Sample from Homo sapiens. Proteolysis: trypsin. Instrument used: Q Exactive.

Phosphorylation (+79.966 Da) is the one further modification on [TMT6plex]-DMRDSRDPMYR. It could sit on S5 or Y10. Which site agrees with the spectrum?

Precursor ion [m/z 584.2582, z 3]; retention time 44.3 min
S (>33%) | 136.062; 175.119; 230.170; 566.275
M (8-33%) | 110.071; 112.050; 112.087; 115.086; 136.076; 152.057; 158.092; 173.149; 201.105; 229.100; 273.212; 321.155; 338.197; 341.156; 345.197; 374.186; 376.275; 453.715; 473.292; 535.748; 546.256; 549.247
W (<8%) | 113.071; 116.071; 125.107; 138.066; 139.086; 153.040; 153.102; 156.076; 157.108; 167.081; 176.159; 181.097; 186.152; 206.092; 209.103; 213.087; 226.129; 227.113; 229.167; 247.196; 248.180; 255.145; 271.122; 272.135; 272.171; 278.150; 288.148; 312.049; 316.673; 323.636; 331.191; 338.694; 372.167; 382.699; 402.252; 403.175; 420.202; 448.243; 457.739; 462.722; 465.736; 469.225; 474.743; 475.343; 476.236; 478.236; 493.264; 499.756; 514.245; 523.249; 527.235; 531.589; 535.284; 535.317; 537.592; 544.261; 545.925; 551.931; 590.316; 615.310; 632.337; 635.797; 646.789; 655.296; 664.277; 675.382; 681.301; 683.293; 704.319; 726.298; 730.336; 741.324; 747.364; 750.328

With the modification at S5, the peptide reads [TMT6plex]-DMRDS[Phospho]RDPMYR. Fits S5, not Y10: y5++ at 341.156, y3 at 469.225 and y4 at 566.275.

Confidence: very strong, 99%
Fragment matches: 175.119 [y1], 469.225 [y3], 566.275 [y4], 681.301 [y5], 341.156 [y5++], 345.197 [b1], 476.236 [b2], 632.337 [b3], 316.673 [b3++], 747.364 [b4], 374.186 [b4++], 157.108 [y1-H2O], 158.092 [y1-NH3], 321.155 [y2-NH3], 549.247 [y4-NH3], 664.277 [y5-NH3], 453.715 [y7-H3PO4++], 615.310 [b3-NH3], 730.336 [b4-NH3], 544.261 [b7-H3PO4++], 448.243 [a2], 403.175 [internal MRD], 112.087 [immonium R-NH3], 136.076 [immonium Y], 230.170 [whole tag]